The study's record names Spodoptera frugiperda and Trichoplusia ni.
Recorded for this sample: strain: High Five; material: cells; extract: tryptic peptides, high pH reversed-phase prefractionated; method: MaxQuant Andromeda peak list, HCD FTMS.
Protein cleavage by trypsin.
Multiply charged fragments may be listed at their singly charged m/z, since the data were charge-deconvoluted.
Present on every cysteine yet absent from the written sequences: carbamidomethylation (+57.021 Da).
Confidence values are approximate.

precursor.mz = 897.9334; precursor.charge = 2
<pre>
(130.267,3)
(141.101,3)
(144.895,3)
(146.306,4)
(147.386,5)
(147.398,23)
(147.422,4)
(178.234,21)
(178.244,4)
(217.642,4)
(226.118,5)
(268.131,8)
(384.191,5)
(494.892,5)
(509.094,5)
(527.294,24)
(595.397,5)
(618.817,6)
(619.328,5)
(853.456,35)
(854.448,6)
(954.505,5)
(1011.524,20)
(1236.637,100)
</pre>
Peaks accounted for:
ion	m/z
y(5)	527.294
y(8)	853.456
y(9)	954.505
y(10)	1011.524
y(12)	1236.637
y(12) 2+	618.817
internal PQ	226.118
internal TPQG	384.191
Match: DGTPSTPQGTPQTPGTPR
ID confidence: 90%
Next best: none
Chemical formula: C74H119N23O29
Error: -1.2 ppm
Share of listed intensity explained: 65%
Protein: DNA replication licensing factor MCM4 (LOC113503128, A0A7E5WIZ7)
Position in protein: 45-62